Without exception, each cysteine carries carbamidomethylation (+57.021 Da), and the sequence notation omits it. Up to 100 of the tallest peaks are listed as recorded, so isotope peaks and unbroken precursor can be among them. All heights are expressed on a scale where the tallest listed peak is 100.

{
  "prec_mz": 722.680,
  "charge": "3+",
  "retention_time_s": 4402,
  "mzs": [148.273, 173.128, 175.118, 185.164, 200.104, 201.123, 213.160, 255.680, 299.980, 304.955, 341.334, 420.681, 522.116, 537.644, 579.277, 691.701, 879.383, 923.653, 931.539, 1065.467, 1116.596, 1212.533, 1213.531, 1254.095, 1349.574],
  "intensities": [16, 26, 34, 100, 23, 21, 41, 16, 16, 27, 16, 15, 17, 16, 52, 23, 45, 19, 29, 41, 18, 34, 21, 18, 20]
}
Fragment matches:
175.118	y1
579.277	y5
879.383	y9
1065.467	y11
1212.533	y12
1349.574	y13
213.160	b2
185.164	a2
173.128	int SL-CO
201.123	int SL
1213.531	y12 isotope
Likeliest peptide: IVSLGAFEHFADGAGDAGFER, probability 90%
Mods: none
Chemical formula: C97H140N26O31
Monoisotopic mass: 2165.0178 Da
Cleavages seen: 7 of 20
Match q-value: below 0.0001
Source protein: Cyclopropane mycolic acid synthase 2 (cmaA2, P9WPB5)
Location: 141-161
Neutral mass: 2165.018 Da

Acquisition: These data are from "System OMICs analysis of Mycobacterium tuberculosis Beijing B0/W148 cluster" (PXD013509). Taxon: Mycobacterium tuberculosis. Proteogenomic and multi-omics characterisation of Mycobacterium tuberculosis strain RUS_B0, a representative of the Beijing B0/W148 cluster, compared with reference strain H37Rv. Label-free proteomics of cultured cells was combined with genome and RNA-seq data to find expression differences, correct gene start sites and identify new genes; the H37Rv proteome came from a separate dataset. The enzyme used for digestion was trypsin. Instrument | Q Exactive.